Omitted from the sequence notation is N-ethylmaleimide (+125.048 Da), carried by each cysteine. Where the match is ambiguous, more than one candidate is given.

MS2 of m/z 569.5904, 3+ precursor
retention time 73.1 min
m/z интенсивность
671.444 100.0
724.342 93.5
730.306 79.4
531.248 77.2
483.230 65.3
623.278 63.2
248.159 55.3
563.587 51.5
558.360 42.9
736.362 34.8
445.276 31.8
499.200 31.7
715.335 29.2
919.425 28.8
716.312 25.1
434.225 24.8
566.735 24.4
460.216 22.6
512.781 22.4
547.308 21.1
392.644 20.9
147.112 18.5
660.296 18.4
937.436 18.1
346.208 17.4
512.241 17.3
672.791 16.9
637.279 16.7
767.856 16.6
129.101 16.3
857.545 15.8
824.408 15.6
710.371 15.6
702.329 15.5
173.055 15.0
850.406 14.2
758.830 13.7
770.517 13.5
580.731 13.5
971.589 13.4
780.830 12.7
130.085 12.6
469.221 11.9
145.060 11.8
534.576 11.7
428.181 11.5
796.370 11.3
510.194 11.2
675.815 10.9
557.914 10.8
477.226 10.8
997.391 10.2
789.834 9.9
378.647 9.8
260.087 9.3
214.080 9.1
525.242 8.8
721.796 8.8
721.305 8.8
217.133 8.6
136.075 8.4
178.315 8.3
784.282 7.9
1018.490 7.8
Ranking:
* DGSPFIEVNYLGETK with a calcium ion in place of two protons (+37.947 Da); the site is not settled [high]
Fragment assignments:
129.101 y1-H2O
130.085 y1-NH3
136.075 imm. Y
145.060 a2
147.112 y1
173.055 b2
248.159 y2
260.087 b3
434.225 y4
483.230 y12+++
512.241 y13+++
531.248 y14+++
547.308 y5
563.587 precursor-H2O+++
675.815 y11++
710.371 y6
715.335 y12-H2O++
724.342 y12++
767.856 y13++
784.282 b7
796.370 y14++
824.408 y7
997.391 b9

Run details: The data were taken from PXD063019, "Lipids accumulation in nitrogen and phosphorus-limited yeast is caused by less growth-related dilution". Species in the dataset: Yarrowia lipolytica and Rhodotorula toruloides. The sample: strain: IFO0880; material: cells; method: label-free data-dependent acquisition, Orbitrap Fusion Lumos. Protease: trypsin. These are HCD spectra.